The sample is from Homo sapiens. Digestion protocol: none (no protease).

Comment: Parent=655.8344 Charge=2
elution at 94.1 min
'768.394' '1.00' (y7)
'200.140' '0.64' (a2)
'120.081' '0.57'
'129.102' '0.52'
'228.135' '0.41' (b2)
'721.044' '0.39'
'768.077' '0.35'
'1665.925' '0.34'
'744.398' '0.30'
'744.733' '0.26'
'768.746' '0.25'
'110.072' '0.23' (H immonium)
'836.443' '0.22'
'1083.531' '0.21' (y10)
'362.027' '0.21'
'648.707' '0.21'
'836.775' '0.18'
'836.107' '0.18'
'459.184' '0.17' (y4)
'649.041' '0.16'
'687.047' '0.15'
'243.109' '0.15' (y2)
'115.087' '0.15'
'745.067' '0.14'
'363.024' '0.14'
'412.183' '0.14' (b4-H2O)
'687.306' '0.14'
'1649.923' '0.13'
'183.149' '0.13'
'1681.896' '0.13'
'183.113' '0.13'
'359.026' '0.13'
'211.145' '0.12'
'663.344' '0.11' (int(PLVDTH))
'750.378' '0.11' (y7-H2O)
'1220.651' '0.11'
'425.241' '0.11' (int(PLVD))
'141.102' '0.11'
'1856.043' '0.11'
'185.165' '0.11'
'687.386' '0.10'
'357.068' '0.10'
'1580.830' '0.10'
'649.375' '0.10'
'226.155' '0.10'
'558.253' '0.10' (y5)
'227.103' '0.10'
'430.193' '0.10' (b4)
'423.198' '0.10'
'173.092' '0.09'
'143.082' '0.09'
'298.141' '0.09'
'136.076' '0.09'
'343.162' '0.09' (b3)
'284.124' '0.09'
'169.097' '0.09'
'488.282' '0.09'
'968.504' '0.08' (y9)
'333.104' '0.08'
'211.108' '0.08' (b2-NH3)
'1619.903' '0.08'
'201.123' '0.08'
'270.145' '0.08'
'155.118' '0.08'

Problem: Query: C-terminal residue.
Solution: Serine, symbol S.

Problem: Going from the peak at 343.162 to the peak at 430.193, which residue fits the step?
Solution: The gap amounts to 87.031; the matching residue is serine (S) at residue mass 87.032.

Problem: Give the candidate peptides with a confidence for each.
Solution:
#1 NLDSLPLVDTHS [high]